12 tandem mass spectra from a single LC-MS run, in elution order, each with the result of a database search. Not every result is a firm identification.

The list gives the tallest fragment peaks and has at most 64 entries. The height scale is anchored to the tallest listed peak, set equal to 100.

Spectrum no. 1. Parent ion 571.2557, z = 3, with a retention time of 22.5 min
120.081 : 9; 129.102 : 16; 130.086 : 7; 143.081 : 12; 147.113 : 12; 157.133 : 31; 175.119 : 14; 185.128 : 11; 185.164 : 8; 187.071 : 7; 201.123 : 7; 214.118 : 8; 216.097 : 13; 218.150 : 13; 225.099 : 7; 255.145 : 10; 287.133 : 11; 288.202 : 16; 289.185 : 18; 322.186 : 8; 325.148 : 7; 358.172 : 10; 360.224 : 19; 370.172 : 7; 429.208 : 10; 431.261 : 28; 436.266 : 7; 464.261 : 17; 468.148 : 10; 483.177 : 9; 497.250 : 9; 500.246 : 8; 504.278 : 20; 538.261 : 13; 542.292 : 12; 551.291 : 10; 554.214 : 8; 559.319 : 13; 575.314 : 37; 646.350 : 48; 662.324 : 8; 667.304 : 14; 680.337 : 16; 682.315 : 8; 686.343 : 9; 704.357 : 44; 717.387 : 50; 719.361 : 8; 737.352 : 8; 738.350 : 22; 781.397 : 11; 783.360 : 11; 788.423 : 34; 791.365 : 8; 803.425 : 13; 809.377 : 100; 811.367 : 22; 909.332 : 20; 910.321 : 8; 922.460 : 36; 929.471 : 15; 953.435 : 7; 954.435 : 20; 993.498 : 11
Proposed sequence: KGS(ph)DPASGEVEASELR
Chance of being right: 90%
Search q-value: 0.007
Identified fragments:
704.357  y6+
575.314  y5+
909.332  b9+
504.278  y4+
288.202  y2+
175.119  y1+
538.261  b6-H3PO4+
216.097  int ASG
803.425  y7+
468.148  b4+
255.145  b3-H3PO4+
686.343  y6-H2O+
682.315  b8-H3PO4+
370.172  b4-H3PO4+

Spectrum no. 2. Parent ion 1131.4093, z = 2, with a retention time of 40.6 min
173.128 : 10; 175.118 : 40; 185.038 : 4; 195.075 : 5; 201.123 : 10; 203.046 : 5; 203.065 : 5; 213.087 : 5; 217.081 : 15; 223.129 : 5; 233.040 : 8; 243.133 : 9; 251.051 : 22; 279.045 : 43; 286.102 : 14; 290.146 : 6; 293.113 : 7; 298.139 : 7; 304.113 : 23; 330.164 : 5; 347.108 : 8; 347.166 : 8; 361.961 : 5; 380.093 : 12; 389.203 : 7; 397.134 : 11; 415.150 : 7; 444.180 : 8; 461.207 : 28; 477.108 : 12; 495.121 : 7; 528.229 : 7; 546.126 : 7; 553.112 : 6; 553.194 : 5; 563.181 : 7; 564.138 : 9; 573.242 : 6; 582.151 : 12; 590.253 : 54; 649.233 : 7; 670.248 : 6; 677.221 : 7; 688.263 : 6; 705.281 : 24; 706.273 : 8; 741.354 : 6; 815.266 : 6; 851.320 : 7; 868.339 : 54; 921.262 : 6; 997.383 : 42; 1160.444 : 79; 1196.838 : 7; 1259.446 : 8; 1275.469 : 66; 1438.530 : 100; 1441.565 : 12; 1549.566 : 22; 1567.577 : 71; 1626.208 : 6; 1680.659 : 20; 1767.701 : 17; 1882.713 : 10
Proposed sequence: C[+45.9877]ETDSLEYDYEYDENGDR
Chance of being right: 90%
Identified fragments:
1438.530  y11+
1160.444  y9+
1567.577  y12+
1275.469  y10+
868.339  y7+
590.253  y5+
279.045  b2+
997.383  y8+
175.118  y1+
461.207  y4+
705.281  y6+
304.113  int TDS
251.051  a2+
1549.566  y12-H2O+
1680.659  y13+
1767.701  y14+
217.081  int TD
286.102  int TDS-H2O
582.151  b5+
477.108  b4-H2O+
380.093  b3+
1882.713  y15+
173.128  int SL-CO
201.123  int SL
564.138  b5-H2O+
243.133  int LE
347.166  y3+
444.180  y4-NH3+
851.320  y7-NH3+
495.121  b4+
677.221  b6-H2O+
293.113  int EY
290.146  y2+
330.164  int SLE
203.065  int DS

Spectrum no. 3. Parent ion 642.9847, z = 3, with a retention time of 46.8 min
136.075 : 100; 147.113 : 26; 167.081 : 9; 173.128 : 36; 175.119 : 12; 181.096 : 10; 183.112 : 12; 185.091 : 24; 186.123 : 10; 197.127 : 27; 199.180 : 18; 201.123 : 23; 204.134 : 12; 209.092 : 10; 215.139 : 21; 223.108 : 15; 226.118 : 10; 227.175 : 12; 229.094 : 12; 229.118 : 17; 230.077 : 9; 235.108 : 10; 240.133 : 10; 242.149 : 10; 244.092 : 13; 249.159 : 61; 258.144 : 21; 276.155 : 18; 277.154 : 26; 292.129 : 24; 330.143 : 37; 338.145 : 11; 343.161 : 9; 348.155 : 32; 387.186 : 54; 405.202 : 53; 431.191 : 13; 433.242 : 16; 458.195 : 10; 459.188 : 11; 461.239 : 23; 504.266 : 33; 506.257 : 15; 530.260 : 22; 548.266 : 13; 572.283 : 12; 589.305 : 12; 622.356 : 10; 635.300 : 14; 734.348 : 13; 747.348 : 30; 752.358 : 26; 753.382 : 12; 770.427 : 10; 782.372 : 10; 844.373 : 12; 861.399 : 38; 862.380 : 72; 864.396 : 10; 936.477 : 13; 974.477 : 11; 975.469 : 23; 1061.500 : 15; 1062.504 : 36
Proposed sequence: IYQPSYLSIN(deam)NEVEEK
Chance of being right: 80%
Other candidates: IYQPSYLSINNEVEEK via the M+1 peak (10%)
Deamidation and a 13C precursor both add about 1 Da.
Identified fragments (top candidate):
136.075  Imm-Y
862.380  y7+
249.159  a2+
387.186  y3-H2O+
405.202  y3+
330.143  int PSY-H2O
1062.504  y9+
173.128  int LS-CO
504.266  y4+
348.155  int PSY
747.348  y6+
147.113  y1+
752.358  b6+
277.154  b2+
292.129  int YQ
185.091  int PS
201.123  int LS
461.239  int PSYL
975.469  y8+
258.144  y2-H2O+
276.155  y2+
229.118  int IN(deam)
244.092  int NE
734.348  b6-H2O+
572.283  b5-NH3+
183.112  int LS-H2O
589.305  b5+
844.373  y7-H2O+
226.118  int QP
167.081  int PS-H2O
343.161  int IN(deam)N
230.077  int N(deam)N

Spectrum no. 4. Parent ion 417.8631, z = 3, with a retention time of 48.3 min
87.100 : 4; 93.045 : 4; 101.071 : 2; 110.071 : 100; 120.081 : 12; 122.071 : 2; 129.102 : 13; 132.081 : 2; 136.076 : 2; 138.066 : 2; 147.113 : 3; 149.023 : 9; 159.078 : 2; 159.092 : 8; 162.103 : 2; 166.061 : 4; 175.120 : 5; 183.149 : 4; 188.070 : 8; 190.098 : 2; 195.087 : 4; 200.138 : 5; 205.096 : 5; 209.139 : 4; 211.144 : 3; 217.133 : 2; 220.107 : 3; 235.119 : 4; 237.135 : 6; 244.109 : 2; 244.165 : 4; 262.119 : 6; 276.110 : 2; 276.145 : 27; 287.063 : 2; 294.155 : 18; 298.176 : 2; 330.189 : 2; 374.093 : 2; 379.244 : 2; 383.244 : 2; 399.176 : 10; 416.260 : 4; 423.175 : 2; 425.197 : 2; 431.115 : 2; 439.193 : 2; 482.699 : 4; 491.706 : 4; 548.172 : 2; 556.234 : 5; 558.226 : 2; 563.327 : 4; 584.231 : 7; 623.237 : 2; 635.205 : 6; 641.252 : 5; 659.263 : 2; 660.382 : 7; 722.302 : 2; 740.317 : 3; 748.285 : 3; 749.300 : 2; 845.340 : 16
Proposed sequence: LGVHPLSC[+45.9877]HGW
Chance of being right: 90%
Identified fragments:
110.071  Imm-H
294.155  int GVH
845.340  y7+
399.176  y3+
159.092  Imm-W
584.231  int PLSC[+45.9877]H
237.135  int VH
635.205  y5+
262.119  y2+
641.252  int PLSC[+45.9877]HG
205.096  y1+
183.149  int PL-CO
195.087  int HG
491.706  y8++
482.699  y8-H2O++
235.119  int HP
209.139  int VH-CO
748.285  y6+
211.144  int PL
287.063  int C[+45.9877]H
374.093  int SC[+45.9877]H
423.175  y7++
244.109  y2-H2O+
548.172  y4+
431.115  int SC[+45.9877]HG
298.176  int PLS

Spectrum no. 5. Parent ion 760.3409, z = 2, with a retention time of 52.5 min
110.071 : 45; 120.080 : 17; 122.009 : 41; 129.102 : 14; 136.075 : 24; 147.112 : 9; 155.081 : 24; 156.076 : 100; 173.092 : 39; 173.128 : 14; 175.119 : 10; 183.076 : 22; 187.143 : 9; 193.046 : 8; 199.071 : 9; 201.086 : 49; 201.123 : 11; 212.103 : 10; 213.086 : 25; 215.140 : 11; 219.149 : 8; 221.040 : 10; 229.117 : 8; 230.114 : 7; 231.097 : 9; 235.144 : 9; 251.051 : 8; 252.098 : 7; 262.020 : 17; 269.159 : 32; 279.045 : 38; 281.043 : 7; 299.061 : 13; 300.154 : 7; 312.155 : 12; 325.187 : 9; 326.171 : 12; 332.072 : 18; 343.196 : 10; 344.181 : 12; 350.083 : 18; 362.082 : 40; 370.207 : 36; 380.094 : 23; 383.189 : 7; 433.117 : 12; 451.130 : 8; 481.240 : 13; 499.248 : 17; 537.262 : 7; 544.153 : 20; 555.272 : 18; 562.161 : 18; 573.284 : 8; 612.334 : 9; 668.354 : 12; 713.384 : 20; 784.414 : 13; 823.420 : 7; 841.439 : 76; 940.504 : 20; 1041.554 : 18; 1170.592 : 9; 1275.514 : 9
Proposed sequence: EAC[+45.9877]ETVGATLETLH
Chance of being right: 90%
Identified fragments:
156.076  y1+
841.439  y8+
201.086  b2+
110.071  Imm-H
362.082  int C[+45.9877]ET-H2O
173.092  a2+
279.045  int C[+45.9877]E
370.207  y3+
269.159  y2+
213.086  int ET-H2O
380.094  int C[+45.9877]ET
183.076  b2-H2O+
713.384  y6+
940.504  y9+
562.161  b5-H2O+
332.072  b3-H2O+
350.083  b3+
1041.554  y10+
499.248  y4+
173.128  int TV-CO
784.414  y7+
481.240  y4-H2O+
326.171  int TLE-H2O
344.181  int TLE
201.123  int TV
215.140  int TL
221.040  int AC[+45.9877]
343.196  int GATL
212.103  int GAT-H2O
1170.592  y11+
231.097  int ET
612.334  y5+
187.143  int TL-CO
251.051  int C[+45.9877]E-CO
451.130  int AC[+45.9877]ET
193.046  int AC[+45.9877]-CO
230.114  int GAT
823.420  y8-H2O+

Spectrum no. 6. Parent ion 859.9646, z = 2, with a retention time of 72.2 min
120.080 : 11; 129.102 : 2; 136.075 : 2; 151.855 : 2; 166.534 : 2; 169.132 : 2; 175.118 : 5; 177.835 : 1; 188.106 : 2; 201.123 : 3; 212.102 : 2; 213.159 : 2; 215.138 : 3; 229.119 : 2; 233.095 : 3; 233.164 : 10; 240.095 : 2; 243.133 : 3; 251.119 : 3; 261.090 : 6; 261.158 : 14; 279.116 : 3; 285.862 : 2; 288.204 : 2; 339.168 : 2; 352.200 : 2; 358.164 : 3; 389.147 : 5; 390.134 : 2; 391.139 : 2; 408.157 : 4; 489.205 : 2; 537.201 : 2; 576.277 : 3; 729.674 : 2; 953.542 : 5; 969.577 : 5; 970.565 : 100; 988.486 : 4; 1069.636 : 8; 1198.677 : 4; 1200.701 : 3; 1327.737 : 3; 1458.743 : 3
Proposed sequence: IFMEQ(deam)VPGGSLSALLR
Chance of being right: 90%
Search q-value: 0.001
Identified fragments:
970.565  y10+
261.158  b2+
120.080  Imm-F
233.164  a2+
1069.636  y11+
261.090  int ME
175.118  y1+
953.542  y10-NH3+
408.157  int FME
1198.677  y12+
1458.743  y14+
279.116  int FM
251.119  int FM-CO
201.123  int SL
233.095  int ME-CO
1327.737  y13+
537.201  int FMEQ(deam)
212.102  int PGG
288.204  y2+
390.134  int MEQ(deam)
229.119  int Q(deam)V

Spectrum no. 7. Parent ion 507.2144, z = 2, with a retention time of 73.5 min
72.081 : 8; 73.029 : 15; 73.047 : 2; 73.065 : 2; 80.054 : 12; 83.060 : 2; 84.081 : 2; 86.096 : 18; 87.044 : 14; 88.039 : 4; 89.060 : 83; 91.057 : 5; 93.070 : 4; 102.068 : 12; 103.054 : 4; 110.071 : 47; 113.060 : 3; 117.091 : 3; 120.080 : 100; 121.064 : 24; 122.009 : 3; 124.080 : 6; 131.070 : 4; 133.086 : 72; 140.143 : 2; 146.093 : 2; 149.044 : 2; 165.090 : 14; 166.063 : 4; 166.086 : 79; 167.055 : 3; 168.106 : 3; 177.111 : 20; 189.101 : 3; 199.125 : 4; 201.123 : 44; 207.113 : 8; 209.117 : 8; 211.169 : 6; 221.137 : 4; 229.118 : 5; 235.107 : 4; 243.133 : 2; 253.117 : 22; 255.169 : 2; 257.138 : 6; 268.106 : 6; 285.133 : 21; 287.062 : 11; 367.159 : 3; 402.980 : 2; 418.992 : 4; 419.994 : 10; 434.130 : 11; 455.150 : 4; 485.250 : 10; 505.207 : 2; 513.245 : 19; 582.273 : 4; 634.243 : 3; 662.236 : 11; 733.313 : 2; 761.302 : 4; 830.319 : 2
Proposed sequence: DLFHC[+45.9877]VSF
Chance of being right: 65%
Identified fragments:
120.080  Imm-F
166.086  y1+
110.071  Imm-H
201.123  a2+
253.117  y2+
285.133  int FH
513.245  b4+
86.096  Imm-L/I
434.130  int FHC[+45.9877]
662.236  b5+
287.062  int HC[+45.9877]
485.250  a4+
72.081  Imm-V
257.138  int FH-CO
229.118  b2+
761.302  b6+
235.107  y2-H2O+
88.039  a1+
634.243  a5+
733.313  a6+
830.319  b7-H2O+

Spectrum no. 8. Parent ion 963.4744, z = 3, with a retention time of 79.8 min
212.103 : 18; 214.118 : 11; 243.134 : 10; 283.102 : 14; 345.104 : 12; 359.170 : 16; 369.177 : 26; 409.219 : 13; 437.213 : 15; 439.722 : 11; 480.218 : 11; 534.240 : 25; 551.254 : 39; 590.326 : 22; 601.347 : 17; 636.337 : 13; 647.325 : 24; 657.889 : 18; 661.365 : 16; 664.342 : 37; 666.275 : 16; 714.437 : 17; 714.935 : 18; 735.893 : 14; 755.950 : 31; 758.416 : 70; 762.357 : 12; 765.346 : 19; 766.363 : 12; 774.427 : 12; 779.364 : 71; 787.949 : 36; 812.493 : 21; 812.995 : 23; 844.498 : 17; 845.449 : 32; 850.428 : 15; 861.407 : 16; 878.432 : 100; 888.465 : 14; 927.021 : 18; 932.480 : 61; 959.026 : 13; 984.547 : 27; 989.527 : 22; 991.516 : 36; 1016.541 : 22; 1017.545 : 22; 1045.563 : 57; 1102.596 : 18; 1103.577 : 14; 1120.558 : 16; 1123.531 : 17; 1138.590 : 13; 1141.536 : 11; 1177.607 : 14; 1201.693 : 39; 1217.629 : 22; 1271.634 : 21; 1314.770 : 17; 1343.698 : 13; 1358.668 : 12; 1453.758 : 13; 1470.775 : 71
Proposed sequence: TSETWHGGIATIFQSPGDEVWGVVWK via the M+1 peak
Chance of being right: 50%
Identified fragments:
984.547  y8-H2O+
1016.541  y18++
1271.634  y11+
1123.531  b11-H2O+
636.337  y11++
774.427  y6+
1358.668  y12+
1141.536  b11+

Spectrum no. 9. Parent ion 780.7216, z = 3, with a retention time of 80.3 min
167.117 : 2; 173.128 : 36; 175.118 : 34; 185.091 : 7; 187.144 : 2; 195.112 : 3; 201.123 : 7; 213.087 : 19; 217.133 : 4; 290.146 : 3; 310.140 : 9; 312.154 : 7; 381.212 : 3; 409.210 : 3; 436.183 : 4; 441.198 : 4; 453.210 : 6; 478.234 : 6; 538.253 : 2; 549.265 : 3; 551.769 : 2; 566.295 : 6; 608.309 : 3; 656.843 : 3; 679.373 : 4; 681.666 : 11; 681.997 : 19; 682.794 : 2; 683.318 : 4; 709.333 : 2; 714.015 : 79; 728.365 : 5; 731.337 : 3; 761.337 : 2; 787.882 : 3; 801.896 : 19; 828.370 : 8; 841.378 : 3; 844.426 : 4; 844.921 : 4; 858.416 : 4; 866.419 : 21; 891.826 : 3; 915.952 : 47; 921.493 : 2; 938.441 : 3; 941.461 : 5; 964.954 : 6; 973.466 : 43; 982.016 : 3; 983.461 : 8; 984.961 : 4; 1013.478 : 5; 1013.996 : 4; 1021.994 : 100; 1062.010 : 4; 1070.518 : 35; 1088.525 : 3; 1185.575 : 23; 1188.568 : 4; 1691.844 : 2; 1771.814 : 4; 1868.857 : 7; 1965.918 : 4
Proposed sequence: SLPPDVEFNRPFLC[+45.9877]ILYDR
Chance of being right: 90%
Identified fragments:
1021.994  y16++
714.015  y17+++
915.952  y14++
973.466  y15++
173.128  a2+
1070.518  y17++
175.118  y1+
1185.575  y9+
866.419  y13++
681.997  y16+++ isotope
213.087  int PD
801.896  y12++
681.666  y16+++
310.140  int PPD
828.370  y6+
185.091  int PD-CO
312.154  int PDV
201.123  b2+
453.210  y3+
566.295  y4+
964.954  y15-NH3++
1013.478  y16-NH3++
728.365  y11++
941.461  y7+
441.198  int PDVE
436.183  y3-NH3+
679.373  y5+
1062.010  y17-NH3++
549.265  y4-NH3+
1088.525  y8+
409.210  int PPDV
290.146  y2+
195.112  int PP
538.253  int PPDVE
167.117  int PP-CO

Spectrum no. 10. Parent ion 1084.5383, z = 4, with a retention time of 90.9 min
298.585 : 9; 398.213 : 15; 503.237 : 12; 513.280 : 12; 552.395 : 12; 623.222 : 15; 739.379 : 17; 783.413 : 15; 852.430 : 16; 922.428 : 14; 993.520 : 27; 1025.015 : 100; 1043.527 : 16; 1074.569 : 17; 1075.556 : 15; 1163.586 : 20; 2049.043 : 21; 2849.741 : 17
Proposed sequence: GNTPEAAAQVVQWVSFADSDIVPPASTWVFPTLGIM(ox)HHNK via the M+1 peak
Chance of being right: 55%
Identified fragments:
1025.015  y18++
2049.043  y18+
1163.586  y10+
1074.569  y19++
852.430  y7+
398.213  y3+
922.428  b10-NH3+
513.280  int VVQW

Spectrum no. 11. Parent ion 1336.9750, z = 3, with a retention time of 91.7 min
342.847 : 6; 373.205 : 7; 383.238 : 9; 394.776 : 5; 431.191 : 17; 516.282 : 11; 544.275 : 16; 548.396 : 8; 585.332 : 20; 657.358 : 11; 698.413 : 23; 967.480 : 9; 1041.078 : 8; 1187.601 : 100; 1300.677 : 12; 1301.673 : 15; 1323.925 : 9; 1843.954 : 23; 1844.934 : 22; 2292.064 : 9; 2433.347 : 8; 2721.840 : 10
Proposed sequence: TLSAISSSTDPSSYDGFGPFM(ox)PGFEIIPYNDLPALER via the M+1 peak
Chance of being right: 60%
Identified fragments:
1187.601  y10+
1843.954  y16+
698.413  y6+
585.332  y5+
431.191  int PGFE
544.275  int PGFEI
1301.673  y11+ isotope
1300.677  y11+
657.358  int PGFEII
373.205  b4+

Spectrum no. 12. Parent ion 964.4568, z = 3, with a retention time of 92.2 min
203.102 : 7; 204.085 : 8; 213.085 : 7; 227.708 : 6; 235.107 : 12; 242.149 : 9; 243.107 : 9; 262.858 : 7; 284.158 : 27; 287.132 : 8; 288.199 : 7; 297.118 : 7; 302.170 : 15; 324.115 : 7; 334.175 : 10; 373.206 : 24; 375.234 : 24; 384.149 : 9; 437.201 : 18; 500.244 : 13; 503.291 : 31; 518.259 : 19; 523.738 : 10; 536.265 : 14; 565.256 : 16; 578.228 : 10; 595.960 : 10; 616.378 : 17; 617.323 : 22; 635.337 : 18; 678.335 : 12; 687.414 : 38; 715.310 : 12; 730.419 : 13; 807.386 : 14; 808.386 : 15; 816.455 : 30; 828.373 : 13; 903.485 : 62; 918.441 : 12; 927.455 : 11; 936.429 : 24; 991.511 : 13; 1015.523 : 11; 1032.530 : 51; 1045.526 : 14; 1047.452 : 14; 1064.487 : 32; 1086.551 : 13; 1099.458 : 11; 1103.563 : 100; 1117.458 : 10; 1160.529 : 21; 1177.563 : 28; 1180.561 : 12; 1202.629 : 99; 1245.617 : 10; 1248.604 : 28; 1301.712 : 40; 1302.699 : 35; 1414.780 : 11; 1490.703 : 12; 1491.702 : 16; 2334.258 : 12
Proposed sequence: FSFTPYMEGGVLAGNAALQEELQLC[+45.9877]R via the M+1 peak
Chance of being right: 90%
Identified fragments:
1064.487  y8+
1177.563  y9+
1248.604  y10+
936.429  y7+
1160.529  y9-NH3+
437.201  y3+
1491.702  y13+ isotope
565.256  y4+
808.386  y6+ isotope
807.386  y6+
1047.452  y8-NH3+
678.335  y5+
235.107  b2+
1490.703  y13+
1099.458  b10-H2O+
523.738  y8-H2O++
578.228  int PYMEG
1117.458  b10+
243.107  int AGN
242.149  int LAG
324.115  y2+

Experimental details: Derived from Canis lupus familiaris. Sample details: strain: MDCK; material: cells; genotype: FLAG-tagged ASK1 stable expression with tetracycline-inducible Scrib shRNA; extract: biotin switch, anti-FLAG immunoprecipitation of ASK1, trypsin digest. The peptides come from proteins digested with trypsin. Measured on Q Exactive.